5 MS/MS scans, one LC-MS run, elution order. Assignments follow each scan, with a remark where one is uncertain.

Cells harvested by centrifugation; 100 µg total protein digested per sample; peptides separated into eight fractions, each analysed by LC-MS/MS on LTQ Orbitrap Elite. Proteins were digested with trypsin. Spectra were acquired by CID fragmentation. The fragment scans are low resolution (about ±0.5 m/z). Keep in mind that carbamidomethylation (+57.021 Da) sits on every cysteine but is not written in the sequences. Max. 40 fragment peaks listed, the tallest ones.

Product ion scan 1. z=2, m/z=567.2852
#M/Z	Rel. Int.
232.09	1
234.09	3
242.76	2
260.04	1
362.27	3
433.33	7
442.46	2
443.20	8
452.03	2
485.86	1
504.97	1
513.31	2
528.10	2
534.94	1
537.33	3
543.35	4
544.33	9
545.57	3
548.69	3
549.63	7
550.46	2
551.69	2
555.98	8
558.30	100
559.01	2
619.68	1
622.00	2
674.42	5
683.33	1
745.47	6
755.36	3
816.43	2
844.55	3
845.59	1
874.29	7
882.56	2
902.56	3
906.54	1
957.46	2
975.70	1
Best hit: QMEALQAQSK
Probability correct: 0.95
Close rivals: none in contention
Molecular formula: C46H80N14O17S
Matched intensity: 67%
Observed mass: 1132.556 Da
Peak labels: 234.09 is y2; 362.27 is y3; 433.33 is y4; 443.20 is b4-17; 543.35 is y5-18; 544.33 is y5-17; 558.30 is p-18(2+); 674.42 is y6; 745.47 is y7; 755.36 is b7-17

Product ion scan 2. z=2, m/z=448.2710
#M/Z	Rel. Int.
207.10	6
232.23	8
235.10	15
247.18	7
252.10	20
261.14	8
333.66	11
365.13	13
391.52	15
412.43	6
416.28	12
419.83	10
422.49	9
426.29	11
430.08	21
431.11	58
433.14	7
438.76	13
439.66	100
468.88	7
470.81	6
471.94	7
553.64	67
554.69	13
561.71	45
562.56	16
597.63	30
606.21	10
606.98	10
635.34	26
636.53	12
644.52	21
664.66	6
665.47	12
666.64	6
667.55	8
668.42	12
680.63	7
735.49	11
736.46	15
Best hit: NHLTLGIK
Probability correct: 0.75
Close rivals: none in contention
Observed mass: 894.527 Da
Peak labels: 235.10 is b2-17; 252.10 is b2; 365.13 is b3; 391.52 is y7(2+); 412.43 is y4-18; 430.08 is y4; 439.66 is p-18(2+); 644.52 is y6

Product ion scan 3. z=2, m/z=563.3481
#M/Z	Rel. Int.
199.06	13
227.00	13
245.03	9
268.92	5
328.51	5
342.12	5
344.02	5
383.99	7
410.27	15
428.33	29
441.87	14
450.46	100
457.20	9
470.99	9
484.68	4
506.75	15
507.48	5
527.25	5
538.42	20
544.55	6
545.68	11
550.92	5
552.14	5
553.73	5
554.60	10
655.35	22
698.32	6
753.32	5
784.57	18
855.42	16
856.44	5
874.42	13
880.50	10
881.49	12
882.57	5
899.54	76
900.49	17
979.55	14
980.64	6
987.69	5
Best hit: LIDEVKPALK
Probability correct: 0.98
Close rivals: none in contention
Molecular formula: C52H92N12O15
Matched intensity: 70%
Observed mass: 1124.682 Da
Peak labels: 199.06 is a2; 227.00 is b2; 328.51 is y6(2+); 342.12 is b3; 410.27 is y4-18; 428.33 is y4; 450.46 is y8(2+); 470.99 is b4; 506.75 is y9(2+); 552.14 is b5-18; 554.60 is p-18(2+); 655.35 is y6; 698.32 is b6; 784.57 is y7; 881.49 is y8-18; 899.54 is y8; 900.49 is y8 isotope; 979.55 is b9; 980.64 is b9 isotope

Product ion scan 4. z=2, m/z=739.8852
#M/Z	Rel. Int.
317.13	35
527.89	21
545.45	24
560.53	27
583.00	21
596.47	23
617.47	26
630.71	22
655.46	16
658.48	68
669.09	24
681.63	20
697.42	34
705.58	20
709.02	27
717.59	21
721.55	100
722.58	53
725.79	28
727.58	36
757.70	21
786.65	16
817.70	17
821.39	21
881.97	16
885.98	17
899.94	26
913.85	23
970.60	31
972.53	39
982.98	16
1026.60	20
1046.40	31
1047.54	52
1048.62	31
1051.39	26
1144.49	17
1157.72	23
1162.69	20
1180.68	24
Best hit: GTYNASQVLEVAAR
Probability correct: 0.95
Close rivals: none in contention
Molecular formula: C63H103N19O22
Matched intensity: 24%
Observed mass: 1477.756 Da
Peak labels: 317.13 is y3; 545.45 is y5; 658.48 is y6; 757.70 is y7; 821.39 is b8; 972.53 is y9; 1026.60 is y10-17; 1157.72 is y11; 1162.69 is b11

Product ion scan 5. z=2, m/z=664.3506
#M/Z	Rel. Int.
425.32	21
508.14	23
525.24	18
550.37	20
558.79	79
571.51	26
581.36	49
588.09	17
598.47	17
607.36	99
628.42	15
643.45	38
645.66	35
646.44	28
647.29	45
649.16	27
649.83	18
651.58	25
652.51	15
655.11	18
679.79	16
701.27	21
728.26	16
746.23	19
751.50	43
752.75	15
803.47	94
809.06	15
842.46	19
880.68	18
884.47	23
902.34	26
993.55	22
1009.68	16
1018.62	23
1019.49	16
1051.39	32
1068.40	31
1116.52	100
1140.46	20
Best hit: NPPTDPDFLAKL
Probability correct: 0.98
Close rivals: none in contention
Molecular formula: C61H94N14O19
Matched intensity: 38%
Observed mass: 1326.687 Da
Peak labels: 508.14 is b5-17; 525.24 is b5; 558.79 is y10(2+); 607.36 is y11(2+); 803.47 is y7; 884.47 is b8; 1068.40 is b10; 1116.52 is y10